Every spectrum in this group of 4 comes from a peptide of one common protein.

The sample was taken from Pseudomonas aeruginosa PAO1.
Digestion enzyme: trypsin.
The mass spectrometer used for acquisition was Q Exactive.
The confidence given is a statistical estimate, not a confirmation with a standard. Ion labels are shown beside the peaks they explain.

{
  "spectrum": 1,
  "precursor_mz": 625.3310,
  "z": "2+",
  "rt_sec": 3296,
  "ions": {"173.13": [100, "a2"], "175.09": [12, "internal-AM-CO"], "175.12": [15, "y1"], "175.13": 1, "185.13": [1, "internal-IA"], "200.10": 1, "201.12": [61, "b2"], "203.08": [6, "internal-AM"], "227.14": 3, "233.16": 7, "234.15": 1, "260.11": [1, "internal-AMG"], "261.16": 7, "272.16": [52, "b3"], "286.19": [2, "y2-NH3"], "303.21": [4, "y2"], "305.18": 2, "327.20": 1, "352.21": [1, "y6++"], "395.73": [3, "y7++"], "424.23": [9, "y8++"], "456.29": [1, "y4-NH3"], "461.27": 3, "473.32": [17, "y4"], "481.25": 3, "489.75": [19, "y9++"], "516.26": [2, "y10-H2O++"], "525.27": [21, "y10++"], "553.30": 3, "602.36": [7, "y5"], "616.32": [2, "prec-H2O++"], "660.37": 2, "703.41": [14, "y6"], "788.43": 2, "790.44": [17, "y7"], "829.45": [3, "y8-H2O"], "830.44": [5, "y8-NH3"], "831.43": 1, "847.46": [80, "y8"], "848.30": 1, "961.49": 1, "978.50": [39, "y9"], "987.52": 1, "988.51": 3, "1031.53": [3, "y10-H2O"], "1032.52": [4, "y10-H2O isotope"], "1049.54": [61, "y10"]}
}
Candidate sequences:
  SIAMGSTEGLKR - 0.99

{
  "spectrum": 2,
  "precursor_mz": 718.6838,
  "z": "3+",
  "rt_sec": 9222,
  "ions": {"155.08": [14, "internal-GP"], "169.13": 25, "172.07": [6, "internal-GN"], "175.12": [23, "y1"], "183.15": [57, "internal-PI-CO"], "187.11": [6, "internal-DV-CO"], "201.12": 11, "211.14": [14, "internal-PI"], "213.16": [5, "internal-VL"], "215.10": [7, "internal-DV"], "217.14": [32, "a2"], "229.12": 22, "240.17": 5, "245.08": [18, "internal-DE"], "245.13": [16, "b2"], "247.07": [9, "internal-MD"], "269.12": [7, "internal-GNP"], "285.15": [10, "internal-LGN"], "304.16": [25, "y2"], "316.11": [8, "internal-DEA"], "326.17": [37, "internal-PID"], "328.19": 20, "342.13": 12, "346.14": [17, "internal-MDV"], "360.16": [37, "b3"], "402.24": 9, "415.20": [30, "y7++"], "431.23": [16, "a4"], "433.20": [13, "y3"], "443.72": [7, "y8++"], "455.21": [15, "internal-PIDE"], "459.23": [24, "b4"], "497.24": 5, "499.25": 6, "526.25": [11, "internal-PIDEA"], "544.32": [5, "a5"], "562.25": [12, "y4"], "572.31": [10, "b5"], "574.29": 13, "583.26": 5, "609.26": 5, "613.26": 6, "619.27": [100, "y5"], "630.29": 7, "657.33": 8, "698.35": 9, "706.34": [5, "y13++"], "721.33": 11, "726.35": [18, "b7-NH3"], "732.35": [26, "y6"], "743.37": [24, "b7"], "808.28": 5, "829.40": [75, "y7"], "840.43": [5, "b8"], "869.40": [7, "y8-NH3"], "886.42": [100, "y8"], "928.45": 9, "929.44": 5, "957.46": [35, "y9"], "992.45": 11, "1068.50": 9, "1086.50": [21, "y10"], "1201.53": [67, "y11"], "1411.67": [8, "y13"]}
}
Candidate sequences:
  IMDVLGNPIDEAGPIGEEER - 0.99
Apparently also in the isolation window: VEVVTPEDYMGDVM[+15.9949]GDLNR (3+, m/z 718.99): 229.12 [b2], 328.19 [b3], 402.24 [y3], 574.29 [y5], 721.33 [y6], 992.45 [y9]

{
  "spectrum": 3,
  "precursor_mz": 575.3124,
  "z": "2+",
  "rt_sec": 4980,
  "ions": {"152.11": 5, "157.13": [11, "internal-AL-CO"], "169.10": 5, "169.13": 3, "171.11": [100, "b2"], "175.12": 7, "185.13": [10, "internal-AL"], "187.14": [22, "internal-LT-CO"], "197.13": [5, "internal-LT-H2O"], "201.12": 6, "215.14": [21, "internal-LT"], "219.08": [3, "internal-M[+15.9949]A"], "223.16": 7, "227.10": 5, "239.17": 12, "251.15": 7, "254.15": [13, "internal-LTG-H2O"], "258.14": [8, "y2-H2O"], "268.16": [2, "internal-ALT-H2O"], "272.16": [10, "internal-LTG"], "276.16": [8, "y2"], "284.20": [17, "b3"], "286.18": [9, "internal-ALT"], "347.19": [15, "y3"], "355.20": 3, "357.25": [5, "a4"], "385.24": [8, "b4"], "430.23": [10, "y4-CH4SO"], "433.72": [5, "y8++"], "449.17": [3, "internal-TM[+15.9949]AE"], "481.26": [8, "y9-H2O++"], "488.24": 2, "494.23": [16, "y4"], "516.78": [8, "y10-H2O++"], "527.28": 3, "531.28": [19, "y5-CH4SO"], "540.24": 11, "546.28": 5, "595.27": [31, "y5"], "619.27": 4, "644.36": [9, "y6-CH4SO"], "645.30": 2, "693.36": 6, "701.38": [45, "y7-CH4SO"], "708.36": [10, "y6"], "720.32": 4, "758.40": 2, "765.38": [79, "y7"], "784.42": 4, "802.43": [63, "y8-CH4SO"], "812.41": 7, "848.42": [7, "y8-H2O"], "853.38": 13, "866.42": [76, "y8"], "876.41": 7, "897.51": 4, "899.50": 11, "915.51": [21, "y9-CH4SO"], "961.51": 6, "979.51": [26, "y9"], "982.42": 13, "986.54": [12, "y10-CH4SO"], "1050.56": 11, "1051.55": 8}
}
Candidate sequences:
  VALTGLTM[+15.9949]AEK - 0.99
Apparently also in the isolation window: APEC[+57.0215]FEIER (2+, m/z 575.76): 169.10 [b2], 175.12 [y1], 546.28 [y4], 693.36 [y5], 853.38 [y6], 982.42 [y7]

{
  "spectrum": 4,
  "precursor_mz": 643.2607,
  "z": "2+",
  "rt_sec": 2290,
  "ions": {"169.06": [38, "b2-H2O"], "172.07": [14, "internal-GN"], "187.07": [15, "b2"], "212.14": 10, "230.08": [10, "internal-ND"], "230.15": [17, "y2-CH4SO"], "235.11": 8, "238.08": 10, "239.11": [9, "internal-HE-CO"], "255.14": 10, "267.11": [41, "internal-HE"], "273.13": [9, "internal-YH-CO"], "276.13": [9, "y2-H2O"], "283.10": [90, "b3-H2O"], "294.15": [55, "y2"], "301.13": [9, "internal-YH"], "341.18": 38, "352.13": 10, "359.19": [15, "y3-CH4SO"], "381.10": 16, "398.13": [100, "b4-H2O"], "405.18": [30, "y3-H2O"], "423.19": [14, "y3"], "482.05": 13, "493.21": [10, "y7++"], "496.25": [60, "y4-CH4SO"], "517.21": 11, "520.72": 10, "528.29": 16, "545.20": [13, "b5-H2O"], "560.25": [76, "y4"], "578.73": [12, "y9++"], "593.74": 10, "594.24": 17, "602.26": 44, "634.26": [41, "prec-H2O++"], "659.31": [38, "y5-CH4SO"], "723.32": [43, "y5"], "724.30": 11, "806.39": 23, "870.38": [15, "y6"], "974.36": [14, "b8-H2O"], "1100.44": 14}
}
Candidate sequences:
  EGNDFYHEM[+15.9949]K - 0.99

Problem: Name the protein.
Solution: ATP synthase subunit beta (atpD, Q9HT20).

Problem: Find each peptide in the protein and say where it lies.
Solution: SIAMGSTEGLKR (52-63), IMDVLGNPIDEAGPIGEEER (86-105), EGNDFYHEMK (184-193), VALTGLTMAEK (218-228).

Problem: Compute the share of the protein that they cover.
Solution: 53 of 458 amino acid residues (12%).